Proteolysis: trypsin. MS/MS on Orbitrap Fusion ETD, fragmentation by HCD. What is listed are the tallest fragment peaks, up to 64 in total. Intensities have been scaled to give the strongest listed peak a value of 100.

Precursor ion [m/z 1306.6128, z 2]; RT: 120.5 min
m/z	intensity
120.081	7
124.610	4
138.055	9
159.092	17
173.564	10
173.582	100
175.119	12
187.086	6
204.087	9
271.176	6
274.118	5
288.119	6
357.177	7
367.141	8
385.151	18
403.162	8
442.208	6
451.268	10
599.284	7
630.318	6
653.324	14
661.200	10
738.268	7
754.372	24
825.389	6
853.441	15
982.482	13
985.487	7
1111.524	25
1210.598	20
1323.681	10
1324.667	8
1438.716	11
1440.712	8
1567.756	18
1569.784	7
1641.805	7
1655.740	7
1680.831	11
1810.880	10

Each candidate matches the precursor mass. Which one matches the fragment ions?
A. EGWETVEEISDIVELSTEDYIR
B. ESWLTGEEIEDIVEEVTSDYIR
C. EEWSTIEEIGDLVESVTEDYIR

B (ESWLTGEEIEDIVEEVTSDYIR). Matched b and y ions by option: 2 for A, 13 for B and 7 for C.

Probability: 99%
Explained peaks: 175.119 = y1+ +R, 451.268 = y3+ +YI, 653.324 = y5+ +SD, 754.372 = y6+ +T, 853.441 = y7+ +V, 982.482 = y8+ +E, 1111.524 = y9+ +E, 1210.598 = y10+ +V, 1323.681 = y11+ +I, 1438.716 = y12+ +D, 1567.756 = y13+ +E, 1680.831 = y14+ +I, 403.162 = b3+ +ESW, 271.176 = y2-NH3+, 385.151 = b3-H2O+, 599.284 = b5-H2O+, 274.118 = int SW, 288.119 = int TGE, 159.092 = W immonium